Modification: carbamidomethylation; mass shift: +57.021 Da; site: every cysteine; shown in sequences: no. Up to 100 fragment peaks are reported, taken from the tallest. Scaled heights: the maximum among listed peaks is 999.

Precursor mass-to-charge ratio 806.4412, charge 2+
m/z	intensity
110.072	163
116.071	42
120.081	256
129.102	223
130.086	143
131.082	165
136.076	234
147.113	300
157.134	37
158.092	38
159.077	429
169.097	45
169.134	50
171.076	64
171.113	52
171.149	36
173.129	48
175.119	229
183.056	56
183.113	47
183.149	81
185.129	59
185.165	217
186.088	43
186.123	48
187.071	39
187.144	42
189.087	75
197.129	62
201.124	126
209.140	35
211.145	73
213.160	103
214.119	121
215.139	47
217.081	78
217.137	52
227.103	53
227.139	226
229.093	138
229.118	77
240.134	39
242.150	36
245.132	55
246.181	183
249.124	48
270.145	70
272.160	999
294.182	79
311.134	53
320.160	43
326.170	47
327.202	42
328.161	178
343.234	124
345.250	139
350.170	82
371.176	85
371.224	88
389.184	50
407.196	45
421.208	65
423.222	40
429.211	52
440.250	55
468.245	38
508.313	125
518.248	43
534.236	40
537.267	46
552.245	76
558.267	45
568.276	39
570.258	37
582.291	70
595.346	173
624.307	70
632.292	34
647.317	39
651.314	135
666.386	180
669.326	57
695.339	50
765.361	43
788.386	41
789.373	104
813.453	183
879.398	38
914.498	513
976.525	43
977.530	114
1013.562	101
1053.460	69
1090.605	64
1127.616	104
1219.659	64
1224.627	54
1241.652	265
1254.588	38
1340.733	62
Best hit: SALVNNVTFASYVVK (confidence 0.99)
PTMs: none; Molecular formula: C74H118N18O22; Mass error: +0.6 ppm; Share of listed intensity explained: 62%; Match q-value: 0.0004; Precursor neutral mass: 1610.868 Da
Ions assigned:
m/z 147.11: y1
m/z 246.18: y2
m/z 345.25: y3
m/z 508.31: y4
m/z 595.35: y5
m/z 666.39: y6
m/z 813.45: y7
m/z 914.50: y8
m/z 1013.56: y9
m/z 1127.62: y10
m/z 1241.65: y11
m/z 1340.73: y12
m/z 159.08: b2
m/z 272.16: b3
m/z 129.10: y1-H2O
m/z 130.09: y1-NH3
m/z 1224.63: y11-NH3
m/z 468.25: b5-NH3
m/z 582.29: b6-NH3
m/z 131.08: a2
m/z 157.13: AL-CO internal
m/z 173.13: VT-CO internal
m/z 183.11: VT-H2O internal
m/z 185.13: AL internal
m/z 185.17: LV-CO internal
m/z 186.12: VN-CO internal
m/z 201.12: VT internal
m/z 213.16: LV internal
m/z 214.12: VN internal
m/z 229.09: NN internal
m/z 249.12: TF internal
m/z 320.16: TFA internal
m/z 327.20: LVN internal
m/z 328.16: VNN internal
m/z 350.17: SYV internal
m/z 421.21: ASYV internal
m/z 429.21: NNVT internal
m/z 120.08: immonium F
m/z 136.08: immonium Y

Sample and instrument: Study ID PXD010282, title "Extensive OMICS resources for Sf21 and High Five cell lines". Species listed for the study: Spodoptera frugiperda and Trichoplusia ni. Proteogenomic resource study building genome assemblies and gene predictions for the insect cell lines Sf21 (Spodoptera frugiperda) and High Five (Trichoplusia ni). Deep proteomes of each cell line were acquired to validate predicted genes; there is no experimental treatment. The sample: strain: Sf21; material: cells; extract: tryptic peptides, high pH reversed-phase prefractionated; method: MaxQuant Andromeda peak list, HCD FTMS. Cleaved with trypsin. These are deconvoluted peaks, so an ion of higher charge, the precursor included, can appear at its 1+ m/z.